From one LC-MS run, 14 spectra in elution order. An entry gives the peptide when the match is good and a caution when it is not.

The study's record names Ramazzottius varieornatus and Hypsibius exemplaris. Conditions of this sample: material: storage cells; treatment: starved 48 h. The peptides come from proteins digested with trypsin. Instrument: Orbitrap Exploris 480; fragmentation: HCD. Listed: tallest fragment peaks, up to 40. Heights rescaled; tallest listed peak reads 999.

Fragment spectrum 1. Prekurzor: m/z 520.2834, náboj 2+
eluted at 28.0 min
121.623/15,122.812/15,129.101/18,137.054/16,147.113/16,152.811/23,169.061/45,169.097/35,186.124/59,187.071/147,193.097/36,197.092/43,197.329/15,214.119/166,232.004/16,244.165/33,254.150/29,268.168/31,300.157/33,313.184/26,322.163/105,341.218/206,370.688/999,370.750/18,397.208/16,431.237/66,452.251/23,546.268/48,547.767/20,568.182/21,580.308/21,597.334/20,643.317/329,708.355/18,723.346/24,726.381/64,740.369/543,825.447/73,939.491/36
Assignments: 341.22 -> y3; 214.12 -> b2; 825.45 -> y7; 726.38 -> y6; 186.12 -> a2; 197.09 -> b2-NH3; 939.49 -> y8; 244.17 -> y2; 313.18 -> b3; 452.25 -> y4-NH3; 580.31 -> y5-NH3; 597.33 -> y5; 129.10 -> y1-H2O; 147.11 -> y1
Match: VNVEQQPPK picked at isotope +1
Certainty: confident
Elemental formula: C45H75N13O15
Backbone bonds with an ion: 7 of 8

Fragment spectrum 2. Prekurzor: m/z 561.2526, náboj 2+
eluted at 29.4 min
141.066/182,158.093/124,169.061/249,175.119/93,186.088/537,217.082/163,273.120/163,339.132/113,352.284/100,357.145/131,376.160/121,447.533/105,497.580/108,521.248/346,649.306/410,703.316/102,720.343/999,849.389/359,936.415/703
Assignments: 720.34 -> y5; 936.42 -> y7; 186.09 -> b2; 649.31 -> y4; 849.39 -> y6; 521.25 -> y3; 169.06 -> b2-NH3; 217.08 -> SE internal; 273.12 -> b3; 158.09 -> a2; 376.16 -> y2-NH3; 703.32 -> y5-NH3; 175.12 -> y1
Match: ANSEAQQW[+31.9898]R
Certainty: fairly confident
Elemental formula: C45H68N16O18
Precursor error: +0.8 ppm
Backbone bonds with an ion: 6 of 8

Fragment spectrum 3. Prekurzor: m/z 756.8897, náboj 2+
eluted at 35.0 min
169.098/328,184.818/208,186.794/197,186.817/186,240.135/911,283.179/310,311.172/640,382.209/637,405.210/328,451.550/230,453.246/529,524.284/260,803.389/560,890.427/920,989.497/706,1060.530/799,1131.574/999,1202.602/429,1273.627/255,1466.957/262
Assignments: 1131.57 -> y12; 890.43 -> y9; 240.14 -> b3; 1060.53 -> y11; 989.50 -> y10; 311.17 -> b4; 382.21 -> b5; 803.39 -> y8; 453.25 -> b6; 1202.60 -> y13; 405.21 -> y4; 169.10 -> b2; 283.18 -> a4; 524.28 -> b7
Match: PAAAAAAVSPTAESGNK
Certainty: confident
Elemental formula: C63H105N19O24
Precursor error: +4.5 ppm
Backbone bonds with an ion: 9 of 16

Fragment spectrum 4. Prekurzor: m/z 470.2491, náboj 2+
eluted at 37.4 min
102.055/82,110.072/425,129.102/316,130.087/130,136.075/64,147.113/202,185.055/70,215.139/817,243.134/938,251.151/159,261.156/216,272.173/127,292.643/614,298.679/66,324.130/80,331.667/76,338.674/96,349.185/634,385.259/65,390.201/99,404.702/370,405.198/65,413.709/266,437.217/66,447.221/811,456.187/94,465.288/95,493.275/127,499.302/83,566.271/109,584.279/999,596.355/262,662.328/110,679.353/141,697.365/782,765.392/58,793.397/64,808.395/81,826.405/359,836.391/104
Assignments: 584.28 -> y6; 243.13 -> b2; 215.14 -> a2; 447.22 -> y5; 697.37 -> y7; 349.19 -> y7(2+); 292.64 -> y6(2+); 110.07 -> Imm-H; 404.70 -> y8-H2O(2+); 826.41 -> y8; 129.10 -> y1-H2O; 413.71 -> y8(2+); 261.16 -> y3; 147.11 -> y1; 251.15 -> LH internal; 130.09 -> y1-NH3; 493.28 -> b4; 566.27 -> y6-H2O; 390.20 -> y4; 102.06 -> Imm-E; 808.40 -> y8-H2O; 324.13 -> HGE internal; 437.22 -> ELHG internal; 405.20 -> y8-NH3(2+)
Match: LELHGEGGK
Certainty: confident
Elemental formula: C40H66N12O14
Precursor error: +1.6 ppm
Backbone bonds with an ion: 7 of 8

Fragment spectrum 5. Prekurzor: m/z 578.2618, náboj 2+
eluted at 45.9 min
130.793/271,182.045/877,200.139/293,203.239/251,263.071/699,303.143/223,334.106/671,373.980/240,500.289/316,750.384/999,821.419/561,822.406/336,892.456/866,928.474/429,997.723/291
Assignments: 750.38 -> y6; 892.46 -> y8; 263.07 -> b2; 334.11 -> b3; 821.42 -> y7; 500.29 -> y4
Match: DM[+15.9949]AASYPEVR picked at isotope +1
Certainty: fairly confident
Elemental formula: C48H75N13O18S
Backbone bonds with an ion: 4 of 9

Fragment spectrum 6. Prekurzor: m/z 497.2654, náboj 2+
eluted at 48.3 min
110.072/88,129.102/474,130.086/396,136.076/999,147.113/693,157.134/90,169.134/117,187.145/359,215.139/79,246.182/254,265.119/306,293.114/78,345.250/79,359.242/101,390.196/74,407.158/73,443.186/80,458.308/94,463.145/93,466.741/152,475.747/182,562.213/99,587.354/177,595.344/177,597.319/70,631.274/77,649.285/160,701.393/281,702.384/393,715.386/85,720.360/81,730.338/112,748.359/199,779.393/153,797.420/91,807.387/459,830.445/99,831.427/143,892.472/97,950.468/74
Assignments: 136.08 -> Imm-Y; 147.11 -> y1; 129.10 -> y1-H2O; 130.09 -> y1-NH3; 187.15 -> a2; 246.18 -> y2; 748.36 -> b7; 595.34 -> y5; 649.29 -> b6; 779.39 -> y7; 730.34 -> b7-H2O; 892.47 -> y8; 720.36 -> a7; 345.25 -> y3; 215.14 -> b2; 631.27 -> b6-H2O; 390.20 -> y7(2+)
Match: TISD[-18.0106]SYVVK
Certainty: tentative
Also possible: TIS[-18.0106]DSYVVK [tentative]
These differ only in where the modification sits.

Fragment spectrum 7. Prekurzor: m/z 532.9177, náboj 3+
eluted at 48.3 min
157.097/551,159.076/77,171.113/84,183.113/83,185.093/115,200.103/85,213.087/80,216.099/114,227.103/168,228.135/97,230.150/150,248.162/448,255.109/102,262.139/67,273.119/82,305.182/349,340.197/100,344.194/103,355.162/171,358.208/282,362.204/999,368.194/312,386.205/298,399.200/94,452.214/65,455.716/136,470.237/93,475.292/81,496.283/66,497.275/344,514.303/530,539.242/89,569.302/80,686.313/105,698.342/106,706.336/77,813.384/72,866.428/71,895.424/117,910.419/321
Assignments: 157.10 -> a2; 910.42 -> y8; 355.16 -> PEQ internal; 455.72 -> y8(2+); 185.09 -> b2; 698.34 -> y6; 686.31 -> b6; 399.20 -> y3; 470.24 -> y4; 539.24 -> b5; 200.10 -> y3(2+); 569.30 -> y5; 706.34 -> y12(2+); 813.38 -> y7; 262.14 -> y2; 452.21 -> PPEQ internal
Match: SPPEQFPDEVAHDK picked at isotope +1
Certainty: confident
Elemental formula: C70H102N18O25
Backbone bonds with an ion: 9 of 13

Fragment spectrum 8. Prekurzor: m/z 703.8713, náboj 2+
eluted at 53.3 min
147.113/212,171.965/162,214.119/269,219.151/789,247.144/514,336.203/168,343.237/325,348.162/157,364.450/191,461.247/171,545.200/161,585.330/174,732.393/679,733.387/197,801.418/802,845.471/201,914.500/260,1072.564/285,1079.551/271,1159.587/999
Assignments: 1159.59 -> y11; 801.42 -> y7; 219.15 -> a2; 247.14 -> b2; 343.24 -> y3; 1072.56 -> y10; 914.50 -> y8; 147.11 -> y1; 585.33 -> y5
Match: VFSGTISENQPVK picked at isotope +1
Certainty: confident
Elemental formula: C62H100N16O21
Backbone bonds with an ion: 7 of 12

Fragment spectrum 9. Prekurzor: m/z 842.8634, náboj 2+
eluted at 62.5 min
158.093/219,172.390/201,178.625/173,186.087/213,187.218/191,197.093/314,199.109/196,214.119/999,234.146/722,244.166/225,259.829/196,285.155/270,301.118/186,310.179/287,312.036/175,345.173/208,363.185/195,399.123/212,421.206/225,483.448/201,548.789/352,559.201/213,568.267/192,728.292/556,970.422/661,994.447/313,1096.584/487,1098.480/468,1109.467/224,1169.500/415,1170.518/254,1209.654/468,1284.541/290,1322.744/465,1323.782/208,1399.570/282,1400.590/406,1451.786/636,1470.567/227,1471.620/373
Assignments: 214.12 -> b2; 970.42 -> y7; 728.29 -> y5; 1098.48 -> y8; 1169.50 -> y9; 197.09 -> b2-NH3; 1284.54 -> y10; 310.18 -> y2; 1399.57 -> y11; 285.16 -> b3; 421.21 -> y3-H2O; 568.27 -> y4
Match: VNADDAQEIC[+57.0215]EEYK picked at isotope +1
Certainty: confident
Elemental formula: C69H106N18O29S
Backbone bonds with an ion: 9 of 13

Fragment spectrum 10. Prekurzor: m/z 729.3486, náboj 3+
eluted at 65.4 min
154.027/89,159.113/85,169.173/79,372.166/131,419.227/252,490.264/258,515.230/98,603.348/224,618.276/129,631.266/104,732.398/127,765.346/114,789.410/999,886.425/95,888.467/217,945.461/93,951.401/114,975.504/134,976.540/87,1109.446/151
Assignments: 789.41 -> y8; 490.26 -> y5; 419.23 -> y4; 603.35 -> y6; 888.47 -> y9; 975.50 -> y10; 372.17 -> b3; 732.40 -> y7; 951.40 -> b8; 765.35 -> b6
Match: YAHVFM[+15.9949]ADTGTSVGEIAGQSK picked at isotope +1
Certainty: confident
Elemental formula: C94H145N25O33S
Backbone bonds with an ion: 10 of 20

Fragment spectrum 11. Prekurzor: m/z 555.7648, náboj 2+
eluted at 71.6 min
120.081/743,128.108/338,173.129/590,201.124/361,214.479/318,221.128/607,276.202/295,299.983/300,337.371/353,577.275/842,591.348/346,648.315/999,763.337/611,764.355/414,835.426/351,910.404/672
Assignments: 648.32 -> y5; 577.28 -> y4; 120.08 -> Imm-F; 910.40 -> y7; 763.34 -> y6; 173.13 -> a2; 201.12 -> b2
Match: VTFDAPW[+31.9898]SR
Certainty: fairly confident
Elemental formula: C50H71N13O16
Precursor error: +0.8 ppm
Backbone bonds with an ion: 4 of 8

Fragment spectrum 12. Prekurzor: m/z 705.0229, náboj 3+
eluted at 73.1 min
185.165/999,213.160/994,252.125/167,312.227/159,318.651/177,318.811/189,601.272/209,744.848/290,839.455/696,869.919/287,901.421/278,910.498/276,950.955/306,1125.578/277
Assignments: 185.17 -> a2; 213.16 -> b2; 839.46 -> y7; 950.96 -> y18(2+); 744.85 -> y13(2+); 901.42 -> y17(2+); 1125.58 -> y10; 910.50 -> y8; 312.23 -> b3
Match: IVVAGGQESM[+15.9949]SQAPHCLTLR
Certainty: fairly confident
Elemental formula: C88H149N27O29S2
Precursor error: +0.6 ppm
Backbone bonds with an ion: 6 of 19

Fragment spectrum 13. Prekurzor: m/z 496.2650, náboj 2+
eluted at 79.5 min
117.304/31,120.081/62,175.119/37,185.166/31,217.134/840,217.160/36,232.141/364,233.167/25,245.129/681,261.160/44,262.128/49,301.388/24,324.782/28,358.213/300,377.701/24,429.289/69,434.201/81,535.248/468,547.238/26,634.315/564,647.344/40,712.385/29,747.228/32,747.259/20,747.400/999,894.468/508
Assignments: 747.40 -> y7; 217.13 -> a2; 245.13 -> b2; 634.32 -> y6; 894.47 -> y8; 535.25 -> y5; 232.14 -> y2; 358.21 -> b3; 434.20 -> y4; 120.08 -> Imm-F; 261.16 -> FL internal; 175.12 -> y1; 233.17 -> FL-CO internal
Match: PFLVTSDGR
Certainty: confident
Elemental formula: C44H70N12O14
Precursor error: +2.0 ppm
Backbone bonds with an ion: 7 of 8

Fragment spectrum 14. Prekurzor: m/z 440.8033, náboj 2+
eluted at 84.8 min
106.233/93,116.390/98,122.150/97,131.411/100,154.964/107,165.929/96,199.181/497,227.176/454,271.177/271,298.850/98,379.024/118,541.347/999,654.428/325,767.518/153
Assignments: 541.35 -> y5; 199.18 -> a2; 227.18 -> b2; 654.43 -> y6; 271.18 -> y5(2+); 767.52 -> y7
Match: ILLPVIGR
Certainty: leaning